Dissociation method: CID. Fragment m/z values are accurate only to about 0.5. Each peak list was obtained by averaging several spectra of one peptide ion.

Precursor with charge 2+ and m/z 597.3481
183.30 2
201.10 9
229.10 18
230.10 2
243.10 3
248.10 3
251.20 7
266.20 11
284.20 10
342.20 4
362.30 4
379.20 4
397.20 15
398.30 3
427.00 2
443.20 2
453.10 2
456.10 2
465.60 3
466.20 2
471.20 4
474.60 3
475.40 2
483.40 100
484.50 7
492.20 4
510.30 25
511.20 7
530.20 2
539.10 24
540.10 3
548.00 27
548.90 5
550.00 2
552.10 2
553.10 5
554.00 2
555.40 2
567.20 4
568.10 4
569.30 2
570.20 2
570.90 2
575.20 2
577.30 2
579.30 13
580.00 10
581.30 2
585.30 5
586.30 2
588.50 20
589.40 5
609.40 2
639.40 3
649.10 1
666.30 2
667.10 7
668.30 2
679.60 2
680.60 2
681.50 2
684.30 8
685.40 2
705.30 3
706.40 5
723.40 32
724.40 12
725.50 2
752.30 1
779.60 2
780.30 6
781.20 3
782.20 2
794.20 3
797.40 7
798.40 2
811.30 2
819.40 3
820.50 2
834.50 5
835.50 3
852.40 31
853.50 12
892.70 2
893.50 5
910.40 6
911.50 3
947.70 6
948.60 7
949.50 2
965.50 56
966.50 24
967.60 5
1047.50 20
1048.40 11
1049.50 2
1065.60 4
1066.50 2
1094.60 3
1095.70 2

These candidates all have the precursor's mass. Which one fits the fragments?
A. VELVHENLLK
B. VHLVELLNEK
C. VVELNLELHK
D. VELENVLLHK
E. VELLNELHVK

VELENVLLHK (D). Match counts for b and y ions: 9 for A, 3 for B, 10 for C, 20 for D and 13 for E.

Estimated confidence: confident, 99%
Peak identities:
201.10,a2
229.10,b2
266.20,y2-H2O
284.20,y2
342.20,b3
379.20,y3-H2O
397.20,y3
398.30,y3 M+1
443.20,a4
471.20,b4
483.40,y8^2
510.30,y4
511.20,y4 M+1
548.00,y9^2
567.20,b5-H2O
585.30,b5
586.30,b5 M+1
588.50,precursor-H2O^2
684.30,b6
685.40,b6 M+1
706.40,y6-NH3
723.40,y6
724.40,y6 M+1
780.30,b7-NH3
781.20,b7-NH3 M+1
797.40,b7
798.40,b7 M+1
834.50,y7-H2O
852.40,y7
853.50,y7 M+1
893.50,b8-NH3
910.40,b8
911.50,b8 M+1
948.60,y8-NH3
949.50,y8-NH3 M+1
965.50,y8
966.50,y8 M+1
1047.50,b9
1048.40,b9 M+1
1094.60,y9
1095.70,y9 M+1